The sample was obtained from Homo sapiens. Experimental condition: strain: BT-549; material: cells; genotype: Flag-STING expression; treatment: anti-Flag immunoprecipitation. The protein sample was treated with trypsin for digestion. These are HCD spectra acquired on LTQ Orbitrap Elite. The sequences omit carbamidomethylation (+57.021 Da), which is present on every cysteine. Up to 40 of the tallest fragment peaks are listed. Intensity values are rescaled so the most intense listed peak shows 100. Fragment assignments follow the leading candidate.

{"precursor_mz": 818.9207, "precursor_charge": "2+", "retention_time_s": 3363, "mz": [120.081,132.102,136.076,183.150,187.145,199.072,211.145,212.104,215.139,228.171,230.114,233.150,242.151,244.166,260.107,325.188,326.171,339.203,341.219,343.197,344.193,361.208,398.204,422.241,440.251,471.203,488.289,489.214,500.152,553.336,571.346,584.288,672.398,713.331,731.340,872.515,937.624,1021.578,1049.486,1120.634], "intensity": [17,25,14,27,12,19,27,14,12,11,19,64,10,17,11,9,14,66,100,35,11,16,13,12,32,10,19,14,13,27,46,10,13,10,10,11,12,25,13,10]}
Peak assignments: 132.102 y1+ | 233.150 y2+ | 361.208 y3+ | 571.346 y5+ | 672.398 y6+ | 230.114 b3+ | 489.214 b5+ | 731.340 b7+ | 215.139 y2-H2O+ | 343.197 y3-H2O+ | 553.336 y5-H2O+ | 212.104 b3-H2O+ | 471.203 b5-H2O+ | 584.288 b6-H2O+ | 713.331 b7-H2O+ | 339.203 int(PLQ) | 440.251 int(TPLQ) | 136.076 imm Y
Likeliest peptide: AGTCVLEYATPLQTL
Match probability: 0.99
Not ruled out: none close
PTMs: only the fixed ones
Formula: C72H117N17O24S
Bonds covered: 8 of 14
Protein: Stimulator of interferon genes protein (STING1, Q86WV6)
Position in protein: 254-268
Taxon: Homo sapiens
Residues the ladder does not order: A1-T3, C4-V5, L6-E7, Y8-A9, P11-L12